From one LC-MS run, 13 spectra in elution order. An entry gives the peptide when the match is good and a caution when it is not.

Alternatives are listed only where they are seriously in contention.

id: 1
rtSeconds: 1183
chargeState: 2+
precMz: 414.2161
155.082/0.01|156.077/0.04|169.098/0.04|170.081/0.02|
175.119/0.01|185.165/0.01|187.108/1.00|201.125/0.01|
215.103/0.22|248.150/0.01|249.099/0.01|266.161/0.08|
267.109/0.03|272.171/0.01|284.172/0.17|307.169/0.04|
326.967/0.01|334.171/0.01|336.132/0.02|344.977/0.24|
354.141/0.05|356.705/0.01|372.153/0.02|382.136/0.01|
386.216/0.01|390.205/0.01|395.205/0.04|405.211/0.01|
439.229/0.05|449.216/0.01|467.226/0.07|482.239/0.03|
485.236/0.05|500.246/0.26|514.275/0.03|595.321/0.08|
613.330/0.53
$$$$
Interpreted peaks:
284.172  y(2) +HK
500.246  y(4) +SE
613.330  y(5) +L
307.169  y(5)++
356.705  y(6)++ +V
215.103  b(2) +DV
266.161  y(2)-H2O
395.205  y(3)-H2O
482.239  y(4)-H2O
595.321  y(5)-H2O
187.108  a(2)
405.211  precursor-H2O++
201.125  LS internal
249.099  EH-H2O internal
267.109  EH internal
336.132  SEH-H2O internal
354.141  SEH internal
467.226  LSEH internal
Sequences that fit:
1. DVLSEHK 95%
Protein's organism: Aquifex aeolicus
Cleavage: one end was not made by the enzyme

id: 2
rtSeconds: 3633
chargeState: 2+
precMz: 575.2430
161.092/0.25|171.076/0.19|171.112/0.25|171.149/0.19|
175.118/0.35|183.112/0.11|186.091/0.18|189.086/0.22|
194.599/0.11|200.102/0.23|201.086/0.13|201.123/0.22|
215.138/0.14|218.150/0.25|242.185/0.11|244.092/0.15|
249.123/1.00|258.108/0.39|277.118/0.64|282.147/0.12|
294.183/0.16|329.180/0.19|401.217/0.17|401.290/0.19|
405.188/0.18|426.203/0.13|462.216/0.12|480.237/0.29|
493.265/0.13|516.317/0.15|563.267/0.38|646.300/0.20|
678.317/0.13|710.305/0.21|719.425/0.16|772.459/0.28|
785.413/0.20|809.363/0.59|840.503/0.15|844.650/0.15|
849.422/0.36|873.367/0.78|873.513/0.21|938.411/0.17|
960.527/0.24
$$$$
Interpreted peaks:
218.150  y(2) +AK
462.216  y(4) +DE
563.267  y(5) +T
710.305  y(6) +M[Oxidation]
873.367  y(7) +Y
277.118  b(2) +FE
201.123  y(2)-NH3
329.180  y(3)-H2O
809.363  y(7)-CH4SO
938.411  y(8)-CH4SO
249.123  a(2)
Sequences that fit:
1. FEYM[Oxidation]TDEAK 99%
Protein's organism: Aquifex aeolicus
Cleavage: one end was not made by the enzyme

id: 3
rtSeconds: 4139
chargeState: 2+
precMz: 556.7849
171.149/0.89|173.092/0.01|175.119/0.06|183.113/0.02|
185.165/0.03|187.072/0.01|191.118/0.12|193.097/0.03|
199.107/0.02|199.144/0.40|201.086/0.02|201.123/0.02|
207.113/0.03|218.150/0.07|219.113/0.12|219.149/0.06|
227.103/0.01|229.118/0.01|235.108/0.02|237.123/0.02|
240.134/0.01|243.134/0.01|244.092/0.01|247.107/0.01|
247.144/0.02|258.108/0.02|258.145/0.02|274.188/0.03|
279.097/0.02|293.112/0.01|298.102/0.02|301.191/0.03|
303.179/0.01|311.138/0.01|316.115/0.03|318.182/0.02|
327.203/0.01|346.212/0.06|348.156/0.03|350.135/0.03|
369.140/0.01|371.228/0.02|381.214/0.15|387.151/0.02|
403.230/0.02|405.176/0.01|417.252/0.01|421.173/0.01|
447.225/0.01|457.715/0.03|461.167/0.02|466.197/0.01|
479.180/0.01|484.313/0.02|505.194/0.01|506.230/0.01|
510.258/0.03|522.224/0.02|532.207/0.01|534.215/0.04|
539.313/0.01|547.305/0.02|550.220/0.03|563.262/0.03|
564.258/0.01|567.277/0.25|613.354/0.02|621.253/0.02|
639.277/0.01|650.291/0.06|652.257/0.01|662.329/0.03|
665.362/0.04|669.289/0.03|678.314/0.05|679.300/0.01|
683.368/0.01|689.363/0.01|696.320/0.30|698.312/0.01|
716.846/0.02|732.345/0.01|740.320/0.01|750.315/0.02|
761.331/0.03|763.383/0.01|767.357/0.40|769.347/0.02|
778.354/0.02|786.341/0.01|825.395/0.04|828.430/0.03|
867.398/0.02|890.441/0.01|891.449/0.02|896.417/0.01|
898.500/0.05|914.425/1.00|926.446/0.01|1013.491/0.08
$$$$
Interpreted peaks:
218.150  y(2) +AK
381.214  y(3) +Y
510.258  y(4) +E
567.277  y(5) +G
696.320  y(6) +E
767.357  y(7) +A
914.425  y(8) +F
457.715  y(8)++
1013.491  y(9) +V
199.144  b(2) +VV
346.212  b(3) +F
417.252  b(4) +A
201.123  y(2)-NH3
678.314  y(6)-H2O
679.300  y(6)-NH3
896.417  y(8)-H2O
171.149  a(2)
173.092  AE-CO internal
187.072  EG internal
191.118  FA-CO internal
201.086  AE internal
207.113  YA-CO internal
219.113  FA internal
219.149  VF-CO internal
235.108  YA internal
247.144  VF internal
258.108  AEG internal
293.112  EY internal
298.102  EGE-H2O internal
316.115  EGE internal
318.182  VFA internal
348.156  FAE internal
350.135  GEY internal
387.151  AEGE internal
405.176  FAEG internal
421.173  GEYA internal
447.225  VFAE internal
479.180  EGEY internal
Sequences that fit:
1. VVFAEGEYAK 99%
Protein's organism: Aquifex aeolicus
Cleavage: one end was not made by the enzyme

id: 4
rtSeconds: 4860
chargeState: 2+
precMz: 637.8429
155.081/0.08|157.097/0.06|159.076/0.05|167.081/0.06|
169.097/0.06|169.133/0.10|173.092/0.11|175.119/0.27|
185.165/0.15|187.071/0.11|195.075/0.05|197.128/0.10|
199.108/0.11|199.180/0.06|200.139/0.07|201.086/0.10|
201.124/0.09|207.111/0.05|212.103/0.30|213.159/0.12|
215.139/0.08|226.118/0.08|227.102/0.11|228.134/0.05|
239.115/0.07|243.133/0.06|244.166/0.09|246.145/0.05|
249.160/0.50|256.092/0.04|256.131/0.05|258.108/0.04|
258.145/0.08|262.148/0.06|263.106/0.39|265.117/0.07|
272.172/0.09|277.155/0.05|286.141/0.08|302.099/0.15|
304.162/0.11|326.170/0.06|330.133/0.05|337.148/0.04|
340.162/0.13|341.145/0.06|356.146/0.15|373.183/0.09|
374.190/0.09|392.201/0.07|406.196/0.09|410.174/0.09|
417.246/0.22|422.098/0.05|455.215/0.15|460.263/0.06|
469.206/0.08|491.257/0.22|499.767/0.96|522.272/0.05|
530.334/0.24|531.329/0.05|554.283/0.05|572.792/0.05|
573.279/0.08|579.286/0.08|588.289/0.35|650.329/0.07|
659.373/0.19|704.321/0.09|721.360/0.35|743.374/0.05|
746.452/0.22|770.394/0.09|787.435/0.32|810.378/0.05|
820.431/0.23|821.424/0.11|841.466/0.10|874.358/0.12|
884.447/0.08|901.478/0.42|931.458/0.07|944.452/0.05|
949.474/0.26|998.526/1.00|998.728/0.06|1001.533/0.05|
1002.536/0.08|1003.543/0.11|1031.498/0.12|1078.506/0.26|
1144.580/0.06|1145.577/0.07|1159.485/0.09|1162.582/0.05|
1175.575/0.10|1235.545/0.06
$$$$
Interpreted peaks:
175.119  y(1) +R
304.162  y(2) +E
417.246  y(3) +I
530.334  y(4) +I
659.373  y(5) +E
787.435  y(6) +Q
901.478  y(7) +N
998.526  y(8) +P
499.767  y(8)++
277.155  b(2) +LY
884.447  y(7)-NH3
491.257  y(8)-NH3++
249.160  a(2)
340.162  PNQ internal
469.206  PNQE internal
Sequences that fit:
1. LYPNQEIIER 99%
Protein's organism: Aquifex aeolicus
Cleavage: one end was not made by the enzyme

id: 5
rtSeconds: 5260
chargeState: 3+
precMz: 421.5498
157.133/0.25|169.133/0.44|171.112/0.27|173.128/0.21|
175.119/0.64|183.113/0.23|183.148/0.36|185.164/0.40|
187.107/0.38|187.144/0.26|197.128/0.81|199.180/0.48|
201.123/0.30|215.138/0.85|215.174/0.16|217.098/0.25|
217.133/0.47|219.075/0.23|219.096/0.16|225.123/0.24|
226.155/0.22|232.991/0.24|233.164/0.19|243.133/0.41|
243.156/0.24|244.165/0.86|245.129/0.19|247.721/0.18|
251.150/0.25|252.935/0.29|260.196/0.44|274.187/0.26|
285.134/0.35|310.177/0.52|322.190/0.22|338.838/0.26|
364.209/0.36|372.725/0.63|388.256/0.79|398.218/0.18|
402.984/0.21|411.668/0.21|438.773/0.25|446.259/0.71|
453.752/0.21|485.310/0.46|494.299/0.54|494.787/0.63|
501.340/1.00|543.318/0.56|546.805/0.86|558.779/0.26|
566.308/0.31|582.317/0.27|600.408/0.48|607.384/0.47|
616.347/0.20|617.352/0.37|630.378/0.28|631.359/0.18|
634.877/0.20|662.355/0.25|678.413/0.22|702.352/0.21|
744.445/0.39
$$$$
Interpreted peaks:
310.177  y(2) +YK
494.299  y(4) +AI
607.384  y(5) +I
744.445  y(6) +H
372.725  y(6)++
446.259  y(7)++ +F
494.787  y(8)++ +P
364.209  y(6)-NH3++
Sequences that fit:
1. NC[Carbamidomethyl]PFHIAIYK 99%
Protein's organism: Aquifex aeolicus
Cleavage: one end was not made by the enzyme

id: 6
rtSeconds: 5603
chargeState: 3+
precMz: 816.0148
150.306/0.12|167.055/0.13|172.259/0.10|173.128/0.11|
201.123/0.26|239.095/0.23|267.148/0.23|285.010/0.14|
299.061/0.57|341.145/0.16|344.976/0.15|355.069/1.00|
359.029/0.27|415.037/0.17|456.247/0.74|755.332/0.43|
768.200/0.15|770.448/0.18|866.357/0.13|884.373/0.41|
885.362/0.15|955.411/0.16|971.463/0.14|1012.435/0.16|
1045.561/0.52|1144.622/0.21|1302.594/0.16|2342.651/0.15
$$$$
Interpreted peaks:
755.332  y(7)
884.373  y(8) +E
955.411  y(9) +A
1012.435  y(10) +G
971.463  b(8)
341.145  y(6)-NH3++
866.357  y(8)-H2O
267.148  a(2)
Sequences that fit:
1. FFPDHEVVGEEM[Oxidation]GAEGSGSEYR via the M+1 peak 60%

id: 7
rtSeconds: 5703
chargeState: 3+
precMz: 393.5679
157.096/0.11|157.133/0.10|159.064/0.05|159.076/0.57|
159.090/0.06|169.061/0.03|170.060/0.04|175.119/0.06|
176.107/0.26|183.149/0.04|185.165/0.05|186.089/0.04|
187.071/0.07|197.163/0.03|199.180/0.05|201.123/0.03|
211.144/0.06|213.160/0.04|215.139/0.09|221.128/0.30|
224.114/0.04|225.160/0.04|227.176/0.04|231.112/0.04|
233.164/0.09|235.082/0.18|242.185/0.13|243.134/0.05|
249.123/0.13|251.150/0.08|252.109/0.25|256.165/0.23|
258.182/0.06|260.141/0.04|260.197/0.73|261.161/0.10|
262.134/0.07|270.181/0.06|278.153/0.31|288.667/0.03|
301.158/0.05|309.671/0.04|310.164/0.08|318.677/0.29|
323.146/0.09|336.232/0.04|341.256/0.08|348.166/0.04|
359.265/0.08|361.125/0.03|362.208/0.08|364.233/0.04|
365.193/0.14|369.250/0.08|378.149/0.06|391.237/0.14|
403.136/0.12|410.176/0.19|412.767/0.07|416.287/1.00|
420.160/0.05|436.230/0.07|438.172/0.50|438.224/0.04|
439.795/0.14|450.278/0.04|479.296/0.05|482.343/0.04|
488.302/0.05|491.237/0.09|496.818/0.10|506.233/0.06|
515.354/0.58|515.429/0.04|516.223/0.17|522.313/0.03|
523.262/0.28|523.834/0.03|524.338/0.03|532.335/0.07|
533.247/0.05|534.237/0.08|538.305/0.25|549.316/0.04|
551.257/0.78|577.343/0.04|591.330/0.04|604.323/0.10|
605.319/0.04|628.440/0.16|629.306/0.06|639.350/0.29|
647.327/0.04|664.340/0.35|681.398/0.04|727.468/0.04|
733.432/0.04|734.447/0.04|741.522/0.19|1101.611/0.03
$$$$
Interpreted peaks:
260.197  y(2) +LK
359.265  y(3) +V
416.287  y(4) +G
515.354  y(5) +V
258.182  y(5)++
628.440  y(6) +I
741.522  y(7) +L
439.795  y(8)++ +H
496.818  y(9)++ +N
532.335  y(10)++ +A
187.071  b(2) +DA
438.172  b(4) +NH
551.257  b(5) +L
664.340  b(6) +I
242.185  y(2)-H2O
341.256  y(3)-H2O
488.302  y(9)-NH3++
169.061  b(2)-H2O
420.160  b(4)-H2O
533.247  b(5)-H2O
159.076  a(2)
410.176  a(4)
523.262  a(5)
157.096  VG internal
185.165  IV-CO internal
186.089  AN internal
199.180  LI-CO internal
213.160  IV internal
224.114  NH-CO internal
227.176  LI internal
251.150  HL internal
252.109  NH internal
256.165  VGV internal
270.181  IVG internal
323.146  ANH internal
364.233  HLI internal
365.193  NHL internal
369.250  IVGV internal
436.230  ANHL internal
Sequences that fit:
1. DANHLIVGVLK 99%
Protein's organism: Aquifex aeolicus
Cleavage: one end was not made by the enzyme

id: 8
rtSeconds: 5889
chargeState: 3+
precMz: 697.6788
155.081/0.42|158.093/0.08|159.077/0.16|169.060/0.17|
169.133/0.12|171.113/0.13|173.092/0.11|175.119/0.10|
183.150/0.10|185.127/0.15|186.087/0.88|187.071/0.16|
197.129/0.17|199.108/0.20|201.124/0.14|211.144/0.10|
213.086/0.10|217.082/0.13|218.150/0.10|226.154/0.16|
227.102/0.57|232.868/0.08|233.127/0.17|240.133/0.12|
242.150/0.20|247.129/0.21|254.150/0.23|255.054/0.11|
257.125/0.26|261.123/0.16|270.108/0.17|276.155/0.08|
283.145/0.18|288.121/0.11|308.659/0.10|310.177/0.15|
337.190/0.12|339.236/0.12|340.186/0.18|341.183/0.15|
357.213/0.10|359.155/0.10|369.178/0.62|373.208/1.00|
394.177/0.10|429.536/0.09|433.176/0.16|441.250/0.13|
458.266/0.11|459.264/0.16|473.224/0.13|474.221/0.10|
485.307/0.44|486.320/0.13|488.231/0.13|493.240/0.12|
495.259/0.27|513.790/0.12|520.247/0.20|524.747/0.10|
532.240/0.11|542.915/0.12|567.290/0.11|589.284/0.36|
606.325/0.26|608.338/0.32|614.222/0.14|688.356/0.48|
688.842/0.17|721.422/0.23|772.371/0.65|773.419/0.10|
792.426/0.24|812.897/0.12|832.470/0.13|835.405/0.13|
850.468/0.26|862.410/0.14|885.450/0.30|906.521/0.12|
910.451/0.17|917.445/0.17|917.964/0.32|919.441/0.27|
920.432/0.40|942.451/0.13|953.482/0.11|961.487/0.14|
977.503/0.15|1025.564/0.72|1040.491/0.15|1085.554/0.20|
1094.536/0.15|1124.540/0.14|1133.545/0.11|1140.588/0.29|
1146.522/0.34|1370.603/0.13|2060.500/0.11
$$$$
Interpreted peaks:
310.177  y(2) +YK
495.259  y(4) +NA
608.338  y(5) +I
721.422  y(6) +I
850.468  y(7) +E
1094.536  y(9) +DE
812.897  y(14)++
917.964  y(16)++ +PL
953.482  y(17)++ +A
186.087  b(2) +AN
257.125  b(3) +A
910.451  b(9)
1370.603  b(13)
832.470  y(7)-H2O
961.487  y(8)-H2O
169.060  b(2)-NH3
158.093  a(2)
Sequences that fit:
1. ANAPLKEN[Deamidated]ASDEEIINAYK 95%
Protein's organism: Aquifex aeolicus

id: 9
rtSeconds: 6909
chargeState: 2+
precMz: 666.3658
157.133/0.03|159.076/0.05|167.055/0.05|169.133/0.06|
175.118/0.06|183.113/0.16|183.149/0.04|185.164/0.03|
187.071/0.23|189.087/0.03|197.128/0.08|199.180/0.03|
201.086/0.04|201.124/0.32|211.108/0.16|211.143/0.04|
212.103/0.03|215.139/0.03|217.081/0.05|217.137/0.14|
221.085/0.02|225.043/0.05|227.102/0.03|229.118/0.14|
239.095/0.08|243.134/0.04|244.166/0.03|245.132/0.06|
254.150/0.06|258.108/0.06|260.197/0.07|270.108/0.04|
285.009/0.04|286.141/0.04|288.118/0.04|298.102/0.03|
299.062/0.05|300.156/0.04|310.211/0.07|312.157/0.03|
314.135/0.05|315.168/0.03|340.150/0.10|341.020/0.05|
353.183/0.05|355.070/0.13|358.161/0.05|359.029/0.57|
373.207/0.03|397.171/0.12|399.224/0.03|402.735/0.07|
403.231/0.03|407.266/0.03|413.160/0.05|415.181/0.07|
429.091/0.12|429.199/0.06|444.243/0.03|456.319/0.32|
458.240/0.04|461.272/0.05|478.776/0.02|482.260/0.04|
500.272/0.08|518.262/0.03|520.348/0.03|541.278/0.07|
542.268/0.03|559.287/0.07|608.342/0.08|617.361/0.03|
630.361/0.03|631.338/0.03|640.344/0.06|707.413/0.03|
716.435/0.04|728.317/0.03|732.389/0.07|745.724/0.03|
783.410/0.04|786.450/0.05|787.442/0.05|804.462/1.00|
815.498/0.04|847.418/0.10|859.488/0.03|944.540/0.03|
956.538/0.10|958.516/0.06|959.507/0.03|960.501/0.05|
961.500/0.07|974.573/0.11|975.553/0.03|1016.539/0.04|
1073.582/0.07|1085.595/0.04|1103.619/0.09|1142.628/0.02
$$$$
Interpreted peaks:
461.272  y(4)
608.342  y(5) +F
707.413  y(6) +V
804.462  y(7) +P
402.735  y(7)++
974.573  y(9) +GI
1103.619  y(10) +E
229.118  b(2) +EV
358.161  b(3) +E
415.181  b(4) +G
444.243  y(4)-NH3
786.450  y(7)-H2O
787.442  y(7)-NH3
478.776  y(9)-H2O++
1085.595  y(10)-H2O
211.108  b(2)-H2O
340.150  b(3)-H2O
397.171  b(4)-H2O
201.124  a(2)
286.141  VEG internal
300.156  EGI internal
310.211  IPV internal
315.168  NTV internal
399.224  VEGI internal
458.240  PVFN internal
559.287  PVFNT internal
Sequences that fit:
1. EVEGIPVFNTVK 99%
Protein's organism: Aquifex aeolicus
Cleavage: one end was not made by the enzyme

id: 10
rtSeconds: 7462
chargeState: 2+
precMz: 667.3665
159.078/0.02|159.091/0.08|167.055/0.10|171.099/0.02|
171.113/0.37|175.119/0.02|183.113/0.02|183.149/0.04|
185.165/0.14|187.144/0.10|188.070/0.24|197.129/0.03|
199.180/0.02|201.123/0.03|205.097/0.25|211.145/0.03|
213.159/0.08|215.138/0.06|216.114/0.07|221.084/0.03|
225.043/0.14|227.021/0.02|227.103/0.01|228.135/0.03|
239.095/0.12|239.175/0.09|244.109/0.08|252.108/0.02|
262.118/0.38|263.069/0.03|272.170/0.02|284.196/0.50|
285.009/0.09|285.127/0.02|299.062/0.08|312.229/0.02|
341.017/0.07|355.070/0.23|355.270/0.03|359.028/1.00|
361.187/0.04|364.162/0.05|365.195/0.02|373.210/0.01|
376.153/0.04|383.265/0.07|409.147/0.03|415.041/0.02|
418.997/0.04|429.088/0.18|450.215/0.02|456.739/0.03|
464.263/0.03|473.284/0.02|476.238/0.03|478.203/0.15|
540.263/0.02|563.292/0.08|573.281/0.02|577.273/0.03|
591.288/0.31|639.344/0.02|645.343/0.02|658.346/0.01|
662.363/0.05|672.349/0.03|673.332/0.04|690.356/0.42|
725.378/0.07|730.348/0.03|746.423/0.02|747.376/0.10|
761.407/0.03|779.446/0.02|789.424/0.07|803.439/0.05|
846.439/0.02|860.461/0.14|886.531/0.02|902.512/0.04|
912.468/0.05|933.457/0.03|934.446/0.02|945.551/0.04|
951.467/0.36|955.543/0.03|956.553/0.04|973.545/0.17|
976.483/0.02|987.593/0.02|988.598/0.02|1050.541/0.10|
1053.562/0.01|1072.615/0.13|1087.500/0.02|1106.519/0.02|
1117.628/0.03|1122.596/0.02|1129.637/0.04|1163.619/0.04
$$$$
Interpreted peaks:
205.097  y(1) +W
262.118  y(2) +G
361.187  y(3) +V
725.378  y(6) +HNI
951.467  y(8) +PE
476.238  y(8)++
1050.541  y(9) +V
1163.619  y(10) +I
171.113  b(2) +AV
284.196  b(3) +I
383.265  b(4) +V
746.423  b(7) +PEH
860.461  b(8) +N
973.545  b(9) +I
1072.615  b(10) +V
1129.637  b(11) +G
244.109  y(2)-H2O
933.457  y(8)-H2O
934.446  y(8)-NH3
955.543  b(9)-H2O
355.270  a(4)
945.551  a(9)
312.229  VIV internal
364.162  PEH internal
365.195  HNI internal
464.263  HNIV internal
478.203  PEHN internal
591.288  PEHNI internal
690.356  PEHNIV internal
159.091  imm. W
Sequences that fit:
1. AVIVPEHNIVGW 99%
Protein's organism: Aquifex aeolicus
Cleavage: one end was not made by the enzyme

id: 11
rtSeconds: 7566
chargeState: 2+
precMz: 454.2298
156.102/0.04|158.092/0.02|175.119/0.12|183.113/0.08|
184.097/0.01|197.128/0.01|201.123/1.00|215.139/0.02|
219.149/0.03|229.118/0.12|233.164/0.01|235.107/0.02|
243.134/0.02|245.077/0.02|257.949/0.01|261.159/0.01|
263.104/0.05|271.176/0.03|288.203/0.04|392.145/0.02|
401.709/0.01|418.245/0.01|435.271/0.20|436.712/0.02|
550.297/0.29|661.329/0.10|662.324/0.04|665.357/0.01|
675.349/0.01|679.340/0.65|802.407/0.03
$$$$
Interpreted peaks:
175.119  y(1) +R
288.203  y(2) +L
435.271  y(3) +F
550.297  y(4) +D
679.340  y(5) +E
229.118  b(2) +DL
158.092  y(1)-NH3
271.176  y(2)-NH3
418.245  y(3)-NH3
661.329  y(5)-H2O
201.123  a(2)
215.139  LE-CO internal
233.164  FL-CO internal
235.107  DF-CO internal
243.134  LE internal
245.077  ED internal
261.159  FL internal
263.104  DF internal
392.145  EDF internal
Sequences that fit:
1. DLEDFLR 99%
Protein's organism: Aquifex aeolicus
Cleavage: one end was not made by the enzyme

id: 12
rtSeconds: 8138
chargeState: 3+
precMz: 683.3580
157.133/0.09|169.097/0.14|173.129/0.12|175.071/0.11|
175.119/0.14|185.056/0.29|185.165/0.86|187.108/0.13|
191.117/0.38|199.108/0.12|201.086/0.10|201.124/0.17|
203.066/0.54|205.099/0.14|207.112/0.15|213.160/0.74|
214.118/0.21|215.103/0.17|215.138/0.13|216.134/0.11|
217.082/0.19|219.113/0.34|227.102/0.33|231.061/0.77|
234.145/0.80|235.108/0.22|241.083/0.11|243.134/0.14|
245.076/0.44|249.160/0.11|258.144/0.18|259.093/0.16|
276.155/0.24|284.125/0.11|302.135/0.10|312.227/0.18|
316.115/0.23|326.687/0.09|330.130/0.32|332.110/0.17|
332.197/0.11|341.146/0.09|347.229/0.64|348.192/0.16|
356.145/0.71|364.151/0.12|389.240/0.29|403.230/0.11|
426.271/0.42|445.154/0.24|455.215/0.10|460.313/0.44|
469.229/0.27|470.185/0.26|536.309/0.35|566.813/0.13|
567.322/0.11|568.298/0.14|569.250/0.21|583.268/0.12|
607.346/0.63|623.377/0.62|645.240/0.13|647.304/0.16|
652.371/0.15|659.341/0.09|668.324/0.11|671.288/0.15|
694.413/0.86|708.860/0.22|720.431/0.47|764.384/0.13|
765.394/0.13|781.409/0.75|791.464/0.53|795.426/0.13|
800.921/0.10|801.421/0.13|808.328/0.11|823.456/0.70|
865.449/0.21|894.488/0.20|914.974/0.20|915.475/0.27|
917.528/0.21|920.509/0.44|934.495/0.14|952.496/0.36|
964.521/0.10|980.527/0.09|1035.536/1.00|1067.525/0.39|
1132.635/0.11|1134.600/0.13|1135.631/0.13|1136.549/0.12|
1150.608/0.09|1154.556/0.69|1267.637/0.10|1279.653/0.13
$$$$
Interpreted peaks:
234.145  y(2) +SK
347.229  y(3) +L
460.313  y(4) +L
623.377  y(5) +Y
694.413  y(6) +A
823.456  y(7) +E
952.496  y(8) +E
1067.525  y(9) +D
1154.556  y(10) +S
1267.637  y(11) +I
213.160  b(2) +VI
312.227  b(3) +V
426.271  b(4) +N
652.371  b(6) +PE
781.409  b(7) +E
894.488  b(8) +I
216.134  y(2)-H2O
403.230  y(7)-H2O++
934.495  y(8)-H2O
1136.549  y(10)-H2O
764.384  b(7)-NH3
185.165  a(2)
330.130  EEA internal
332.110  SDE internal
341.146  NPE internal
348.192  AYL internal
356.145  PEE internal
364.151  EAY internal
445.154  DEEA internal
469.229  PEEI internal
470.185  NPEE internal
671.288  PEEISD internal
Sequences that fit:
1. VIVNPEEISDEEAYLLSK 90%
Protein's organism: Aquifex aeolicus

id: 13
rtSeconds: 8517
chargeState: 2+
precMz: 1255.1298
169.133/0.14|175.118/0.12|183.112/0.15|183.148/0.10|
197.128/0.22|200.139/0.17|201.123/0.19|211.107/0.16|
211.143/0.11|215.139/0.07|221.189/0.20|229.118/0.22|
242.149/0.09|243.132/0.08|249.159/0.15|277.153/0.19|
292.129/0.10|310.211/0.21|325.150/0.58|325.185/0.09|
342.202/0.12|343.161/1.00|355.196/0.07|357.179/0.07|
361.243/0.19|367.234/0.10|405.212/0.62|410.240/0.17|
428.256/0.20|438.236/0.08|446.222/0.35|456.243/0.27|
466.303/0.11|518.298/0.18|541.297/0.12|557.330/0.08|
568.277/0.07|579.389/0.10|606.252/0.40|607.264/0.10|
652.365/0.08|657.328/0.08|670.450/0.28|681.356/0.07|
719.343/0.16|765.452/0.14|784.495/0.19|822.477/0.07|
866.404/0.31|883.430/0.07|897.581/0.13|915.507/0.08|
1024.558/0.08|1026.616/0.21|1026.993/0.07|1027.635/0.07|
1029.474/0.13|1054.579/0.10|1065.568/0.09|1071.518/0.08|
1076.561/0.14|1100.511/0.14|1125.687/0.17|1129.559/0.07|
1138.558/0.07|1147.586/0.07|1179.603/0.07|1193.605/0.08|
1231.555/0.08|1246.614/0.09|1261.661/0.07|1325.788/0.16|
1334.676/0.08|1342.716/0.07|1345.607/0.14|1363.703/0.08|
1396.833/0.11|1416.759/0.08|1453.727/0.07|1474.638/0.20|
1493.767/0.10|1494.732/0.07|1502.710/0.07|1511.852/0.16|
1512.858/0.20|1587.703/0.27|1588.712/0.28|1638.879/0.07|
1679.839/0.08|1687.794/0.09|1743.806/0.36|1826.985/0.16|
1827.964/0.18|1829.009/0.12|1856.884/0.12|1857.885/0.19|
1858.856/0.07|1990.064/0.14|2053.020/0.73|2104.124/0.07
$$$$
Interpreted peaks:
446.222  y(4)
606.252  y(5) +C[Carbamidomethyl]
719.343  y(6) +I
866.404  y(7) +F
1029.474  y(8) +Y
1100.511  y(9) +A
1231.555  y(10) +M
1345.607  y(11) +N
1474.638  y(12) +E
1587.703  y(13) +I
1743.806  y(15) +GV
1856.884  y(16) +L
2053.020  y(18) +PV
1026.993  y(18)++
229.118  b(2) +EV
343.161  b(3) +N
456.243  b(4) +I
652.365  b(6) +PV
765.452  b(7) +L
822.477  b(8) +G
211.107  b(2)-H2O
325.150  b(3)-H2O
438.236  b(4)-H2O
201.123  a(2)
310.211  IPV internal
325.185  NIP internal
342.202  VIE internal
357.179  IEN internal
367.234  PVLG internal
466.303  PVLGV internal
579.389  PVLGVI internal
1588.712  y(13) isotope
1857.885  y(16) isotope
Sequences that fit:
1. EVNIPVLGVIENMAYFIC[Carbamidomethyl]PSDK via the M+1 peak 99%
Protein's organism: Aquifex aeolicus

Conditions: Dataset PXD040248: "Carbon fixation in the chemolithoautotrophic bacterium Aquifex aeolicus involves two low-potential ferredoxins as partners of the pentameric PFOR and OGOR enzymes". Sample species: Aquifex aeolicus. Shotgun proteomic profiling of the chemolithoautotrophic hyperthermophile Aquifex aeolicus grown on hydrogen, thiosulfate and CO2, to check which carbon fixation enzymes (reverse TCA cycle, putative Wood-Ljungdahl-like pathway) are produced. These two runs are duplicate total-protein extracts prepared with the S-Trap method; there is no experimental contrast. Cells lysed, total soluble and membrane proteins solubilised in 5% SDS, trypsin digested on S-Trap micro columns; nano-LC C18 (EASY-spray) on Q Exactive Plus, top-10 data-dependent acquisition, Proteome Discoverer/Sequest search. Sample conditions: strain: VF5; material: cells; medium: SME mineral medium with thiosulfate under H2/CO2; time: late exponential phase; extract: total protein extract (5% SDS), S-Trap digestion. Digestion was done with trypsin. Fragmentation was done with HCD.